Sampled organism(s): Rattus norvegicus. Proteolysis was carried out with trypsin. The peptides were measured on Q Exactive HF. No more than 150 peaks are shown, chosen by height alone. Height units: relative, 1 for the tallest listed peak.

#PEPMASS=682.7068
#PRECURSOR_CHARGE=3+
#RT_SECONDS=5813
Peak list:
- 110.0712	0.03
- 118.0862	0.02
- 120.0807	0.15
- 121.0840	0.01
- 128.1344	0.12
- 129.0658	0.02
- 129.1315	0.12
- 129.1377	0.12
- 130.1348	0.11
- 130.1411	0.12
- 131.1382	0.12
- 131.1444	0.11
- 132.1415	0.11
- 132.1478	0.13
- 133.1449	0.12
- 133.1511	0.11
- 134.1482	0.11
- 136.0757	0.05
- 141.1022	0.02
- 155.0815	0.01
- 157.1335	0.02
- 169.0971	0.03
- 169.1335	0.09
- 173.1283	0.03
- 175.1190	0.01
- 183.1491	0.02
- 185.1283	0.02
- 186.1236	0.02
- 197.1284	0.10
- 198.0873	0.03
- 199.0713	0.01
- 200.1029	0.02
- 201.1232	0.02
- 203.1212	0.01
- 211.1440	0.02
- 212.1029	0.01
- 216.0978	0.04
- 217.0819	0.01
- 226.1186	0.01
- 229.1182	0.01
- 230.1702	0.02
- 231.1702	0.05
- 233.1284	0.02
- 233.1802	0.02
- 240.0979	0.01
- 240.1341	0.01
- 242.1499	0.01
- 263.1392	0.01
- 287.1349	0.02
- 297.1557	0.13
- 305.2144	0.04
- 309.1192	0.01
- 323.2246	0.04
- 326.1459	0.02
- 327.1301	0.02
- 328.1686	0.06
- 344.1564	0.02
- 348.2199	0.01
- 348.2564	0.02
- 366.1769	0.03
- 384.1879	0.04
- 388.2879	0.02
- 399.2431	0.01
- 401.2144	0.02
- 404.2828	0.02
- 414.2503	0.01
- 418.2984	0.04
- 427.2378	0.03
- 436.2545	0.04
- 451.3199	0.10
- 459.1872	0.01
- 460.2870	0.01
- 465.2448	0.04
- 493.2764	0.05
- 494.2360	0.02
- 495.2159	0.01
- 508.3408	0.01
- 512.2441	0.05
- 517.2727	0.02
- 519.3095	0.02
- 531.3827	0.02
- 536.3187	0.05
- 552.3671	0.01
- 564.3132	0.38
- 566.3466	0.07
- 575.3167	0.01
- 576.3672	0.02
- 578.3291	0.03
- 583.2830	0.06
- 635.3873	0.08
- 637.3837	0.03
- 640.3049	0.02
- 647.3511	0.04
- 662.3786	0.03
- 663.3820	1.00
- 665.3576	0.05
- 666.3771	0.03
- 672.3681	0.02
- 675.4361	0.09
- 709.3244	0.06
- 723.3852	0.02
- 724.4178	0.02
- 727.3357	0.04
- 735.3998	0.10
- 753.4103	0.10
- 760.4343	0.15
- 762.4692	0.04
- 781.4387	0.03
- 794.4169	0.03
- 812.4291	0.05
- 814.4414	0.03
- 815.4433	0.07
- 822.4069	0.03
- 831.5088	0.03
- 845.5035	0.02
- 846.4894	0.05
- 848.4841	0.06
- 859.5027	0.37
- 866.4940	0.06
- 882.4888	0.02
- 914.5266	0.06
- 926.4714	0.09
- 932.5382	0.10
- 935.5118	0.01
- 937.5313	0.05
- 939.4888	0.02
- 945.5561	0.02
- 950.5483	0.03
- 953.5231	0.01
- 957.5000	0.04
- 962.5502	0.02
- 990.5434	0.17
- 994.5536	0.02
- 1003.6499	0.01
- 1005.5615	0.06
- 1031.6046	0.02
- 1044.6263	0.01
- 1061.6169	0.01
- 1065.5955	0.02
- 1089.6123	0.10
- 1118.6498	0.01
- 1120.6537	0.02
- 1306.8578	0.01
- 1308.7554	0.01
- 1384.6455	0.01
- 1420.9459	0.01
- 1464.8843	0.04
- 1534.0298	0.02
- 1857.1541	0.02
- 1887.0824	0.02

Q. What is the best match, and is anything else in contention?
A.
1) (+304.21)-MGAVPVMVPAQSQAGSLV (confidence 0.99)

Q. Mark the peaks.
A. 118.0862 y1; 231.1702 y2; 957.5000 y10; 436.2545 b1; 493.2764 b2; 564.3132 b3; 663.3820 b4; 760.4343 b5; 859.5027 b6; 990.5434 b7; 1089.6123 b8; 939.4888 y10-H2O; 536.3187 a3; 635.3873 a4; 831.5088 a6; 962.5502 a7; 1061.6169 a8; 129.0658 internal-GA; 141.1022 internal-PA-CO; 169.0971 internal-PA; 169.1335 internal-VP-CO; 173.1283 internal-SL-CO; 197.1284 internal-VP; 198.0873 internal-QS-H2O; 200.1029 internal-AQ; 201.1232 internal-SL; 216.0978 internal-QS; 287.1349 internal-AQS; 297.1557 internal-PAQ; 326.1459 internal-QSQ-H2O; 328.1686 internal-PVM; 344.1564 internal-QSQ; 384.1879 internal-PAQS; 427.2378 internal-VPVM; 512.2441 internal-PAQSQ; 583.2830 internal-PAQSQA; 305.2144 tag ion; 128.1344 tag reporter; 129.1315 tag reporter; 129.1377 tag reporter; 130.1348 tag reporter; 130.1411 tag reporter; 131.1382 tag reporter; 131.1444 tag reporter; 132.1415 tag reporter; 132.1478 tag reporter; 133.1449 tag reporter; 133.1511 tag reporter; 134.1482 tag reporter

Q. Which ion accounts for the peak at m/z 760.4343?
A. m/z 760.4343 is assigned as b5, that is, the first 5 residues (MGAVP), charge 1+.

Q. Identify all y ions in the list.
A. y1, y2 and y10.

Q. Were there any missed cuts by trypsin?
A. Count: 0.

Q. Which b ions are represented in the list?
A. b1, b2, b3, b4, b5, b6, b7 and b8.